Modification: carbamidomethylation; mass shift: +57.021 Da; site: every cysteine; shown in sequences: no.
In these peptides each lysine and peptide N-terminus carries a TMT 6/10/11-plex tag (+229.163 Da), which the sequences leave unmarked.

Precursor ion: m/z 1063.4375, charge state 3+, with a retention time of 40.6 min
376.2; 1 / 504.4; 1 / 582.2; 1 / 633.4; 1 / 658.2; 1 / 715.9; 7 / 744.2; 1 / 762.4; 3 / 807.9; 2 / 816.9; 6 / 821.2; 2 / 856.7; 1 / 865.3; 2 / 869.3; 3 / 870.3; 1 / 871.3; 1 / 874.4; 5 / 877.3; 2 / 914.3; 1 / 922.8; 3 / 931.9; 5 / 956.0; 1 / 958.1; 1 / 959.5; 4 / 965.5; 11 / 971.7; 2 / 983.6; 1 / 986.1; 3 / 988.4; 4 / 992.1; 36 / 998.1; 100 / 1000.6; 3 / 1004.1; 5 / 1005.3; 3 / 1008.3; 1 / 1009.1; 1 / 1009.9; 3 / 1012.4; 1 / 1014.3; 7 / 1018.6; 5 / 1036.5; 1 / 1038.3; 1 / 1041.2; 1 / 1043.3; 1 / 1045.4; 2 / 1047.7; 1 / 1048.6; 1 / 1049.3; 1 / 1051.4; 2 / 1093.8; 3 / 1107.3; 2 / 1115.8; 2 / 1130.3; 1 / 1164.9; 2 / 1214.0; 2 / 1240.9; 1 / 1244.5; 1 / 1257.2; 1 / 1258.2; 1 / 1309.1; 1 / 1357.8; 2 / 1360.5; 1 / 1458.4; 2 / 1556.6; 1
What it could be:
1) GFEEEHKDSDDDS[+79.9663]S[+79.9663]DDEQEK	low
2) GFEEEHKDS[+79.9663]DDDS[+79.9663]SDDEQEK	very low
3) GFEEEHKDS[+79.9663]DDDSS[+79.9663]DDEQEK	very low
These differ only in where the modification sits.
Protein match: Splicing factor 3B subunit 2 (SF3B2, Q13435)
Location: 423-442
Fragment assignments (top candidate):
992.1  y6
715.9  b8^2
816.9  b10^2
874.4  b11^2
931.9  b12^2
922.8  b12-H2O^2
762.4  y4
877.3  y5
1164.9  b16-H3PO4^2

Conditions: Sample from Homo sapiens. enzyme=trypsin. The spectra come from Orbitrap Fusion Lumos, and fragmentation was by CID. Low-resolution MS/MS; allow 0.5 m/z on fragment masses.